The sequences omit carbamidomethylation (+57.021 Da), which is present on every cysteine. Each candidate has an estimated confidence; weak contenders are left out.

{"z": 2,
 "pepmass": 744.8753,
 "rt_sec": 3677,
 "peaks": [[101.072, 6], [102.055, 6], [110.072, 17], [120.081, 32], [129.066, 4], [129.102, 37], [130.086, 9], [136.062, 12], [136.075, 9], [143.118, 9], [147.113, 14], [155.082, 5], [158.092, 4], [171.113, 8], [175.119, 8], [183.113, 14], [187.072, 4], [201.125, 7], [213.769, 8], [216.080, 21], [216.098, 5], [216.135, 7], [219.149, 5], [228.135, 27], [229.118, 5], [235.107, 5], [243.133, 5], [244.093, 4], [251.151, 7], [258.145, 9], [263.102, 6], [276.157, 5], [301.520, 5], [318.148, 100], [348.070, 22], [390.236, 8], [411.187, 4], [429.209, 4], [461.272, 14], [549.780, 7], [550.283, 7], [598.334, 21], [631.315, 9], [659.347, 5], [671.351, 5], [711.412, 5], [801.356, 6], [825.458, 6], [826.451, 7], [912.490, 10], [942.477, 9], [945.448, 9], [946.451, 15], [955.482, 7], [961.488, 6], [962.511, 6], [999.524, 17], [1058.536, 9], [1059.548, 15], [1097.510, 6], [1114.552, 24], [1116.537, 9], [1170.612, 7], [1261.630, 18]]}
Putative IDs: {"GAVFDSSNLHAGSVK": "99%"}
Modified residues: none; Calculated mass: 1487.7369 Da; Mass error: -0.5 ppm; Matched intensity: 39%; Bond coverage: 11 of 14; Source protein: VWFD domain-containing protein (DPMN_105036, A0A9D4H8U5); Observed mass: 1487.736 Da; Residues the ladder does not order: G1-A2, G12-V14
Peak labels:
mz,ion
101.072,a2
110.072,immonium H
120.081,immonium F
129.066,b2
129.102,y1-H2O
130.086,y1-NH3
147.113,y1
216.098,int(AGS)
228.135,b3
390.236,y4
461.272,y5
598.334,y6
631.315,y12++
711.412,y7
825.458,y8
912.490,y9
999.524,y10
1114.552,y11
1261.630,y12

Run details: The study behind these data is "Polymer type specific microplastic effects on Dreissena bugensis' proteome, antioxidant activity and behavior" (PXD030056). The sample analysed here came from Dreissena rostriformis bugensis. Protease: trypsin. Tandem mass spectra were obtained on Q Exactive HF-X.